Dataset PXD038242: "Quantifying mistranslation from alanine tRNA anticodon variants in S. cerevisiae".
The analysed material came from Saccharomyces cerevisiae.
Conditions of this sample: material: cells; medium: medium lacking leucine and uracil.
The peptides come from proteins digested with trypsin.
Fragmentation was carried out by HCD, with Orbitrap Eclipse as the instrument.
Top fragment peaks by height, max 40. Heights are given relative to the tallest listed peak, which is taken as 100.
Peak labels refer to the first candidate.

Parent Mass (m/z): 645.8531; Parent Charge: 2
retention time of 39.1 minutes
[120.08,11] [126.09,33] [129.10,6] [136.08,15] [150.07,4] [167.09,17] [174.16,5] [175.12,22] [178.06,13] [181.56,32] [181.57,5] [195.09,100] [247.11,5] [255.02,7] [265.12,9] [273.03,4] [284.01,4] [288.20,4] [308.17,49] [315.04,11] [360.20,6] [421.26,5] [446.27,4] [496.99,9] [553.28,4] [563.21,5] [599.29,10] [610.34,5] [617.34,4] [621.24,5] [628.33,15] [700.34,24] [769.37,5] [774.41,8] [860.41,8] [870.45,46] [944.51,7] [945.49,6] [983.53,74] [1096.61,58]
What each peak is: 175.12: y1, 599.29: y4, 700.34: y5, 870.45: y6, 983.53: y7, 1096.61: y8, 617.34: y9++, 195.09: b2, 308.17: b3, 421.26: b4, 167.09: a2, 247.11: TY-H2O internal, 265.12: TY internal, 120.08: imm(F), 126.09: imm(K(ac)-NH3), 136.08: imm(Y)
Leading candidate: GHIIK(+42.01)TYFNR - confident, 99%
Calculated mass: 1289.6881 Da
Cleavages seen: 7 of 9
Protein: Probable oxidoreductase AIM17 (AIM17, P23180)
Protein positions: 35-44
Species: Saccharomyces cerevisiae